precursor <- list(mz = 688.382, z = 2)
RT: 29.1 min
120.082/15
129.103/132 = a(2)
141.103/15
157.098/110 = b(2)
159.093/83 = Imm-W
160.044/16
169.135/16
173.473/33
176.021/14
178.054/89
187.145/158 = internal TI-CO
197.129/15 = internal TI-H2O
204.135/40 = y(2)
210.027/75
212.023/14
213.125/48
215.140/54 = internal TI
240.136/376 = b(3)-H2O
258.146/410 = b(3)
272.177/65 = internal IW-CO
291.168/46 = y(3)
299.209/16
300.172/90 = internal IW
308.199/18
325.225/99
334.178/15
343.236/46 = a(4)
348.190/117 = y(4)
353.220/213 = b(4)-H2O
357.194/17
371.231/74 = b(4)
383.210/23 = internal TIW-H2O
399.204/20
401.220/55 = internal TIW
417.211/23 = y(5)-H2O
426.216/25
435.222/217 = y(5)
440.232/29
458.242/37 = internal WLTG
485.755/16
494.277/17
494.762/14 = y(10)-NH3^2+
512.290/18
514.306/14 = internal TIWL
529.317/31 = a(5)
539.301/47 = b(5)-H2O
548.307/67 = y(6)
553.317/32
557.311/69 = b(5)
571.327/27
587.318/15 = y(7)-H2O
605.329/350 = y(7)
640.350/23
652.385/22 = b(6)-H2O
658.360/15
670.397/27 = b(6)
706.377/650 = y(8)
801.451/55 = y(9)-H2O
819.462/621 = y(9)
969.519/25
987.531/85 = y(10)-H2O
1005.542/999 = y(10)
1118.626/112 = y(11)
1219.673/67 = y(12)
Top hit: GVTIWLTGLSGSGK
Conf.: 99%
Mods: none
Monoisotopic mass: 1374.7507 Da
Share of listed intensity explained: 88%
From protein: Adenylyl-sulfate kinase (cysC, Q1PYG3)
Order not fixed by the main ion series: G1-V2, G13-K14

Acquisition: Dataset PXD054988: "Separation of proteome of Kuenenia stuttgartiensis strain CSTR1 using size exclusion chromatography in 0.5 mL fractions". Sampled organism(s): Candidatus Kuenenia stuttgartensis. French press lysis, SEC (Superdex 200, 100 mM ammonium bicarbonate), GAPDH internal standard, DTT/IAA, trypsin digestion, C18 desalting, nano-LC-MS/MS on Orbitrap Fusion, 60 min gradient. Conditions of this sample: run type: fraction series; strain: CSTR1; material: cell extract; extract: size exclusion fraction F18 (0.5 mL); fraction: F18. Enzyme: trypsin. Fragmentation by HCD; spectra measured on Orbitrap Fusion.